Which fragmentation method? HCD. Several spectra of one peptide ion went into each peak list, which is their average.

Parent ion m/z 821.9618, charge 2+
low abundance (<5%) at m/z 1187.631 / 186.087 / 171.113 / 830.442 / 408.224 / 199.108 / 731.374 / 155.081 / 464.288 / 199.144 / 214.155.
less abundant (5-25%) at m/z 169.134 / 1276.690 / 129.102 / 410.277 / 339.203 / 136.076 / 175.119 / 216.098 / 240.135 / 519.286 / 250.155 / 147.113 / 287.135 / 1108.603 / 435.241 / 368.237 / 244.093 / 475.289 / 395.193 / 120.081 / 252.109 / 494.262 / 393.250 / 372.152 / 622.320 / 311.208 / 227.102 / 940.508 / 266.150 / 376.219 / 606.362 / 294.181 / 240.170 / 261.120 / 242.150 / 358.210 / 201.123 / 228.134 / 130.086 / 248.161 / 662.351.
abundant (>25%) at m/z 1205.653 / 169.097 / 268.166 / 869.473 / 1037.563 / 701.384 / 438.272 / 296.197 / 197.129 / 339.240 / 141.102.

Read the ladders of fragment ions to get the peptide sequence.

The precursor m/z of 821.9618 at charge 2+ translates to a neutral mass of 1641.909 Da.

y ions, from the C-terminus, starting at water plus a proton (19.018):
y1 147.113: +128.095 = K
y2 248.161: +101.048 = T
y3 376.219: +128.058 = Q
y4 475.289: +99.070 = V
y6 701.384: +226.095 = a mass that would fit E + P
y8 869.473: +168.089 = a mass that would fit A + P
y9 940.508: +71.035 = A
y10 1037.563: +97.055 = P
y11 1108.603: +71.040 = A
y12 1205.653: +97.050 = P
y13 1276.690: +71.037 = A
What remains between the final y ion and the whole peptide (MH+)? 366.23 = an unassigned stretch

The b ladder begins at 1.007 (a proton) and is read from the N-terminus:
b2 169.097: +168.090 = a mass that would fit A + P
b3 268.166: +99.069 = V
b5 438.272: +170.106 = a mass that would fit A + V, or G + L/I
b7 606.362: +168.090 = a mass that would fit A + P

b 268.166 plus y 1276.690 differs from the neutral mass plus two protons by 99.07 = V

These singly charged ions give only part of the sequence: {168.090}VVAPAPA{168.089}{226.095}VQTK.

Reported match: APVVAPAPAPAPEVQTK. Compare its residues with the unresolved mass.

168.090: AP, 168.090 by calculation
168.089: PA, 168.090 by calculation
226.095: PE, 226.095 by calculation
Peptide mass: 1641.909 Da (calculated).

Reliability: very high
Ions assigned: 1205.653 is y12, 169.097 is b2, 268.166 is b3, 869.473 is y8, 1037.563 is y10, 701.384 is y6, 438.272 is b5, 296.197 is internal PVV, 197.129 is internal PV, 141.102 is a2, 169.134 is internal PV-CO, 1276.690 is y13, 129.102 is y1-H2O, 410.277 is a5, 339.203 is internal VAPA, 240.135 is internal APA, 519.286 is y10²⁺, 250.155 is b3-H2O, 147.113 is y1, 1108.603 is y11, 435.241 is y8²⁺, 475.289 is y4, 395.193 is internal PAPE, 494.262 is internal PAPEV, 622.320 is internal PAPEVQ, 227.102 is internal PE, 940.508 is y9, 266.150 is internal PAP, 376.219 is y3, 606.362 is b7, 240.170 is a3, 358.210 is y3-H2O, 228.134 is internal VQ, 130.086 is y1-NH3, 248.161 is y2, 171.113 is internal VA, 199.108 is internal PE-CO, 464.288 is internal PVVAP, 199.144 is internal VV